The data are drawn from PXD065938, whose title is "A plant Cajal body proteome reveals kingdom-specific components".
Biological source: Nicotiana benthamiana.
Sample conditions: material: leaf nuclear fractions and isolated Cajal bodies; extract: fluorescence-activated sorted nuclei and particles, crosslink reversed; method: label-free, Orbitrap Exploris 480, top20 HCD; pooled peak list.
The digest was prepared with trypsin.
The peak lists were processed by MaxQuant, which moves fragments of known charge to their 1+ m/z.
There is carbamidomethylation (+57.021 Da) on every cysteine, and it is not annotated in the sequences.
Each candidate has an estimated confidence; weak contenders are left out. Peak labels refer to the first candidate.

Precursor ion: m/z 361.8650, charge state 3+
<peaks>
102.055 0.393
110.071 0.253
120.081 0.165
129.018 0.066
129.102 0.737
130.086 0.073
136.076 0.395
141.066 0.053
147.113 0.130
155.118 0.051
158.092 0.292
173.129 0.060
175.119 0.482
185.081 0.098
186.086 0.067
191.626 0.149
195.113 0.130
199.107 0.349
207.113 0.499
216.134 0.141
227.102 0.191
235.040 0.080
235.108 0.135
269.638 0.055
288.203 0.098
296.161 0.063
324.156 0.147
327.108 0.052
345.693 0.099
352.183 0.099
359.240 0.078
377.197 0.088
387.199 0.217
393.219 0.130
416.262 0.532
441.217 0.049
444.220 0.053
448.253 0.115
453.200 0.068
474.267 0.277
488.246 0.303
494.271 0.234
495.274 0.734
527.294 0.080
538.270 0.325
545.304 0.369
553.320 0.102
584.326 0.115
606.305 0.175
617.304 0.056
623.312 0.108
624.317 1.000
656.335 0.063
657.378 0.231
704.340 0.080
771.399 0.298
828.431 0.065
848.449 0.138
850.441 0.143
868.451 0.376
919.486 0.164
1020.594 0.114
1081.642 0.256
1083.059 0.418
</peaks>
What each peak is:
y1	175.119
y2	288.203
y3	359.240
y4	416.262
y5	545.304
y7	771.399
y8	868.451
b2	216.134
y1-NH3	158.092
y5-H2O	527.294
y6-H2O	656.335
y7-H2O²⁺	377.197
y8-H2O	850.441
b2-NH3	199.107
b3-NH3	296.161
PPE internal	324.156
PPEE internal	453.200
immonium E	102.055
Possible sequences:
  SKPPEEGALR - 0.99
Modified residues: none | Calculated monoisotopic mass: 1082.5720 Da | Error: +1.1 ppm | Explained intensity: 31% | Bonds covered: 7 of 9 | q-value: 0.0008